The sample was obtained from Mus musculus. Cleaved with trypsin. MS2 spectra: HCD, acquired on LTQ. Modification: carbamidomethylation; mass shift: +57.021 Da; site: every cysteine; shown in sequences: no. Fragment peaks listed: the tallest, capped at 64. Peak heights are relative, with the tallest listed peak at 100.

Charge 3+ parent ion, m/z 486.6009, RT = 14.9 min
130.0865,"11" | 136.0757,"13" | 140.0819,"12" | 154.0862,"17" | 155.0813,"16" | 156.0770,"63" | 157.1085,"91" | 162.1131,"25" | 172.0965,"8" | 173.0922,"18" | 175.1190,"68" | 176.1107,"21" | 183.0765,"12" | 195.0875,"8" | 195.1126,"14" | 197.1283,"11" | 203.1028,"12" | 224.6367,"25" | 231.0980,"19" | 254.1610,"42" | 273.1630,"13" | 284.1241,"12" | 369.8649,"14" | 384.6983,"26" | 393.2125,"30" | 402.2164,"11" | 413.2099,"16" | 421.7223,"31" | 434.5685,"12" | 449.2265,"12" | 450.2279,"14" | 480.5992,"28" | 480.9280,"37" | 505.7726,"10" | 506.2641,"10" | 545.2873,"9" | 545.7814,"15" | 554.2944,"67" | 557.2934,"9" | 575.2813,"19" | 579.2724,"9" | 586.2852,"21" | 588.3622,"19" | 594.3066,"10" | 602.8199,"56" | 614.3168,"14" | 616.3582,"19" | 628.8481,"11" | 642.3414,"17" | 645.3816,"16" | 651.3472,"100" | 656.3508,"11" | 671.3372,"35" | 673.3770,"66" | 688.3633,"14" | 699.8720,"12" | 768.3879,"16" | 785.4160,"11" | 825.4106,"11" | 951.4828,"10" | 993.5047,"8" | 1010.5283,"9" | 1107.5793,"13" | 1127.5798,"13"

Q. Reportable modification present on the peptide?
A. None.

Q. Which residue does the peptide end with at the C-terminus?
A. Arginine (R).

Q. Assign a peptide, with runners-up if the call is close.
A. RPPPPAGPGGGWRR
Confidence: firm

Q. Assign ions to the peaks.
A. 155.08 is int GP | 157.11 is y1-H2O | 175.12 is y1 | 176.11 is b3^2 | 195.11 is int PP | 224.64 is b4^2 | 254.16 is b2 | 273.16 is b5^2 | 369.86 is y11^3 | 384.70 is y7-NH3^2 | 393.21 is y7^2 | 402.22 is y12^3 | 413.21 is y8-NH3^2 | 421.72 is y8^2 | 434.57 is y13^3 | 480.60 is prec-H2O^3 | 480.93 is prec-NH3^3 | 505.77 is y10^2 | 545.78 is y11-NH3^2 | 554.29 is y11^2 | 557.29 is y4-NH3 | 588.36 is a6 | 594.31 is y12-NH3^2 | 602.82 is y12^2 | 614.32 is y5-NH3 | 616.36 is b6 | 642.34 is b13^2 | 645.38 is a7 | 651.35 is y13^2 | 656.35 is b7-NH3 | 671.34 is y6-NH3 | 673.38 is b7 | 688.36 is y6 | 768.39 is y7-NH3 | 785.42 is y7 | 825.41 is y8-NH3 | 993.50 is y10-NH3 | 1010.53 is y10 | 1107.58 is y11 | 1127.58 is b12